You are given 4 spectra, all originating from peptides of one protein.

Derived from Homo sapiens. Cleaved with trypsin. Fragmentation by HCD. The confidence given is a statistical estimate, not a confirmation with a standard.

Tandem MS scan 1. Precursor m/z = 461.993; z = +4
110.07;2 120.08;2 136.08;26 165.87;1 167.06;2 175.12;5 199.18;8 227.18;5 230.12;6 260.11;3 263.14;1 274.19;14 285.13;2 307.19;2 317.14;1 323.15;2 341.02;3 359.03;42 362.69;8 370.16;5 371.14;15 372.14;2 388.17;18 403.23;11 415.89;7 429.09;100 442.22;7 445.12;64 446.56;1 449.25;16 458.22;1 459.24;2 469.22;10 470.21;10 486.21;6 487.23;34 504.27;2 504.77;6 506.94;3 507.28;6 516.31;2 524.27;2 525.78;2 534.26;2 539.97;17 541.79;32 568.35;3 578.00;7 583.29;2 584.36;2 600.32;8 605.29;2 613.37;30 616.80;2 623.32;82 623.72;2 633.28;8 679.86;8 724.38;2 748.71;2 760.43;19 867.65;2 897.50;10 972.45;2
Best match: QMQVLYGQHFPIEVR (0.99)
Labelled peaks: Imm-H 110.07; Imm-F 120.08; Imm-Y 136.08; y1 175.12; b2 260.11; y2 274.19; int HF 285.13; y5²⁺ 307.19; int GQH 323.15; b3-H2O 370.16; b3-NH3 371.14; b3 388.17; y3 403.23; y10³⁺ 415.89; y7²⁺ 449.25; a4 459.24; b4-H2O 469.22; b4-NH3 470.21; int YGQH 486.21; b4 487.23; y8-H2O²⁺ 504.27; y8-NH3²⁺ 504.77; y4 516.31; b9-H2O²⁺ 534.26; y9²⁺ 541.79; b5-NH3 583.29; b5 600.32; y5 613.37; b10²⁺ 616.80; y10²⁺ 623.32; y11²⁺ 679.86; y6 760.43; y7 897.50

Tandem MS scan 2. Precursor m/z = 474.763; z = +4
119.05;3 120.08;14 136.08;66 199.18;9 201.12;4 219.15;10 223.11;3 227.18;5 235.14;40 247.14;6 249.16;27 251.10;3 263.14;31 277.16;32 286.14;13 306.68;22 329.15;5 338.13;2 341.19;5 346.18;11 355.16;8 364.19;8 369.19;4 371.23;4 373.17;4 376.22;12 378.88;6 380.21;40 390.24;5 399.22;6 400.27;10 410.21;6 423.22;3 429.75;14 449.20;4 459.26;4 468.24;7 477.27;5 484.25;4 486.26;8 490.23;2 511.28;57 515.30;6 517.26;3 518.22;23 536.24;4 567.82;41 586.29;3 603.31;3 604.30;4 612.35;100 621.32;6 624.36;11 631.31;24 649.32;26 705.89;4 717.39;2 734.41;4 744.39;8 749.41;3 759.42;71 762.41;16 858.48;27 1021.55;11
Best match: LGDLSYLIYVFPDRPK (0.99)
Labelled peaks: Imm-F 120.08; Imm-Y 136.08; int LI-CO 199.18; int LS 201.12; int VF-CO 219.15; int SY-CO 223.11; int LI 227.18; int YV-CO 235.14; int VF 247.14; int YL-CO 249.16; int SY 251.10; int YV 263.14; int YL 277.16; b3 286.14; y5²⁺ 306.68; y8³⁺ 341.19; int LSY-H2O 346.18; int LSY 364.19; int PDR 369.19; int GDLS 373.17; int IYV 376.22; y9³⁺ 378.88; y6²⁺ 380.21; int YLI 390.24; b4 399.22; y3 400.27; int YVF 410.21; y7²⁺ 429.75; b5-H2O 468.24; int LSYL 477.27; b5 486.26; y8²⁺ 511.28; y4 515.30; y9²⁺ 567.82; y5 612.35; a6 621.32; y10²⁺ 624.36; b6-H2O 631.31; b6 649.32; y11²⁺ 705.89; a7 734.41; b7-H2O 744.39; y12²⁺ 749.41; y6 759.42; b7 762.41; y7 858.48; y8 1021.55

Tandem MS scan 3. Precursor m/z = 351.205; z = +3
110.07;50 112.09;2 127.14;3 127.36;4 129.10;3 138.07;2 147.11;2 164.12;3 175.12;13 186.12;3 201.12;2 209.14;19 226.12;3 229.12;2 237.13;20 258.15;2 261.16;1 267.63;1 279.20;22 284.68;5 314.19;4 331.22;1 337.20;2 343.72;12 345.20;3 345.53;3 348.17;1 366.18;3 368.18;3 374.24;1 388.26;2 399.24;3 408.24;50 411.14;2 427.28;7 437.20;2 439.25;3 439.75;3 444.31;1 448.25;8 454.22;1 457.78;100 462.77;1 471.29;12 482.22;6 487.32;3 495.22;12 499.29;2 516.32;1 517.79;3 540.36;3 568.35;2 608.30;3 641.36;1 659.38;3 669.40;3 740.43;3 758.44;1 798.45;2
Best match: HVEELLRR (0.99)
Labelled peaks: Imm-H 110.07; Imm-R-NH3 112.09; y1 175.12; int VE-CO 201.12; a2 209.14; int VE 229.12; b2 237.13; y4²⁺ 279.20; y2-NH3 314.19; y2 331.22; y5²⁺ 343.72; precursor-H2O³⁺ 345.20; precursor-NH3³⁺ 345.53; b3-H2O 348.17; b3 366.18; y6-H2O²⁺ 399.24; y6²⁺ 408.24; y3-NH3 427.28; b7²⁺ 439.25; b7²⁺ 13C 439.75; y3 444.31; y7²⁺ 457.78; b4 495.22; y4-NH3 540.36; b5 608.30; y5-NH3 669.40; y6-NH3 798.45

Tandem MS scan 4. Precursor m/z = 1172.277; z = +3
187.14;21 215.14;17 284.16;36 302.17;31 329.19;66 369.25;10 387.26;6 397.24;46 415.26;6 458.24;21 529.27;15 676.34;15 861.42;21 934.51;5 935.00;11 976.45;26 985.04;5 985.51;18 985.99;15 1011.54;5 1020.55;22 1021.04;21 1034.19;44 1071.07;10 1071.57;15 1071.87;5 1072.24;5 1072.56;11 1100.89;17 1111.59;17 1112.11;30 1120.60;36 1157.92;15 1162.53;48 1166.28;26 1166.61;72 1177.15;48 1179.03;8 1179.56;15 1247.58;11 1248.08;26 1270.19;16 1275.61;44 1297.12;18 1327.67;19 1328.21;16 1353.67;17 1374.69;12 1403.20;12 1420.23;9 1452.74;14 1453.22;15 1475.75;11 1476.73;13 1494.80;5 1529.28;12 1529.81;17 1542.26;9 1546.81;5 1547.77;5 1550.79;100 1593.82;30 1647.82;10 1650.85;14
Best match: TLSLPVVVIVHGSQDHNATATVLWDNAFAEPGR (0.99)
Labelled peaks: a2 187.14; b2 215.14; b3-H2O 284.16; b3 302.17; y3 329.19; a4 387.26; b4-H2O 397.24; b4 415.26; y4 458.24; y5 529.27; y6 676.34; y8 861.42; b18²⁺ 934.51; b18²⁺ 13C 935.00; y9 976.45; b19²⁺ 985.04; b20-H2O²⁺ 1011.54; b20²⁺ 1020.55; b21²⁺ 1071.07; b21²⁺ 13C 1071.57; b22-H2O²⁺ 1111.59; b22-NH3²⁺ 1112.11; b22²⁺ 1120.60; y10 1162.53; precursor-H2O³⁺ 1166.28; precursor-NH3³⁺ 1166.61; b23²⁺ 1177.15; y22²⁺ 1179.03; y23²⁺ 1247.58; y23²⁺ 13C 1248.08; b24²⁺ 1270.19; y11 1275.61; y24²⁺ 1297.12; y25²⁺ 1353.67; y12 1374.69; y26²⁺ 1403.20; b27²⁺ 1420.23; y27²⁺ 1452.74; y13 1475.75; b29²⁺ 1529.28; y29-NH3²⁺ 1542.26; y29²⁺ 1550.79; b30²⁺ 1593.82; y15 1647.82; y31²⁺ 1650.85

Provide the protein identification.
Signal transducer and activator of transcription 5A (STAT5A, P42229).

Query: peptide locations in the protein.
QMQVLYGQHFPIEVR (17-31), TLSLPVVVIVHGSQDHNATATVLWDNAFAEPGR (461-493), LGDLSYLIYVFPDRPK (660-675), HVEELLRR (763-770).

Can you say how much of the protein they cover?
That is 72 of 794 residues, so 9%.